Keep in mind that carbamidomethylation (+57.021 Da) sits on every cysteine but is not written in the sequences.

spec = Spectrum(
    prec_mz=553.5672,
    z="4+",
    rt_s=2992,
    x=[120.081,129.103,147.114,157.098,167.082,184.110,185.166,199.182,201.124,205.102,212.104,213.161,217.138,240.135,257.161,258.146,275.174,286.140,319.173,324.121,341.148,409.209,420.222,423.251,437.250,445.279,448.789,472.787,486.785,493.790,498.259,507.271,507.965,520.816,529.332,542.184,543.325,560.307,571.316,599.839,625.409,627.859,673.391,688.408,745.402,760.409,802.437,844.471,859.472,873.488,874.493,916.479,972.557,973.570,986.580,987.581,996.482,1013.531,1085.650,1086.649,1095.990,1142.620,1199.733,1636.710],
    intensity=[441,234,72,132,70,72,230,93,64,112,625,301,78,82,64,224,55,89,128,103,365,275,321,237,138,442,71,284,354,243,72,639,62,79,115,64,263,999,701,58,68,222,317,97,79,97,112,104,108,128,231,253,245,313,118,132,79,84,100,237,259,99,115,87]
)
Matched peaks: y1-H2O+ = 129.103, y1+ = 147.114, y2-H2O+ = 257.161, y2-NH3+ = 258.146, y2+ = 275.174, IDG internal = 286.140, PNE internal = 341.148, b8++ = 437.250, y4+ = 445.279, b9++ = 486.785, y9-H2O++ = 498.259, y9++ = 507.271, b10++ = 543.325, y5+ = 560.307, y6+ = 673.391, b7+ = 760.409, y7+ = 802.437, b8+ = 873.488, y8+ = 916.479, b9+ = 972.557, y9+ = 1013.531, b10+ = 1085.650
Likeliest peptide: KGKDLSMIVLLPNEIDGLQK (confidence 0.99)
Formula: C98H171N25O30S
Calculated mass: 2210.2344 Da
Precursor error: +2.4 ppm
Explained intensity: 42%
Backbone bonds with an ion: 12 of 19
Order not shown by the fragments: K1-M7, G17-L18

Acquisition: The sample originates from Homo sapiens. Ions fragmented via HCD.